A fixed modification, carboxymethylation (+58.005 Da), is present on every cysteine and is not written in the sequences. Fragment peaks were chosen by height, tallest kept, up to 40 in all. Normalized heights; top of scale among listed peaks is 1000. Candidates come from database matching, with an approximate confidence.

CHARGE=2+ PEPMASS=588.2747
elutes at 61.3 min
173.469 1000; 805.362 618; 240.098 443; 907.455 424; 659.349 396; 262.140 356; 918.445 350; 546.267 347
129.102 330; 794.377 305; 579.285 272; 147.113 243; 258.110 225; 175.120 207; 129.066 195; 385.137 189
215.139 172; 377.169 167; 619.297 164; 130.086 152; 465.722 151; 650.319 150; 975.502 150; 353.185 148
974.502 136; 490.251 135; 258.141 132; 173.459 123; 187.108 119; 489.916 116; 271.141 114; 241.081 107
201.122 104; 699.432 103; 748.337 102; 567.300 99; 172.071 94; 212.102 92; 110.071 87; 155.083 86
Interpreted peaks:
* 805.362 = y7
* 240.098 = b2-H2O
* 262.140 = y2
* 918.445 = y8
* 129.102 = y1-H2O
* 147.113 = y1
* 258.110 = b2
* 377.169 = y3
* 619.297 = y5
* 130.086 = y1-NH3
* 353.185 = b3-H2O
* 490.251 = y4
* 241.081 = b2-NH3
* 748.337 = y6
Top candidate: EQLGEEIDS[+27.9949]K
Probability correct: 0.90
Precursor mass error: -0.4 ppm; Matched intensity: 40%; Cleavages seen: 8 of 9; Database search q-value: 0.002; Observed mass: 1174.535 Da; Order not shown by the fragments: E1-Q2

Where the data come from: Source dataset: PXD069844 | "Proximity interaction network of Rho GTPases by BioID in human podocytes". The sample analysed here came from Homo sapiens. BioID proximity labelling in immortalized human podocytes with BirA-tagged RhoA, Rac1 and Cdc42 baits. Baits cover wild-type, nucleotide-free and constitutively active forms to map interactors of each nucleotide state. The digest was prepared with trypsin. Instrument = Orbitrap Fusion.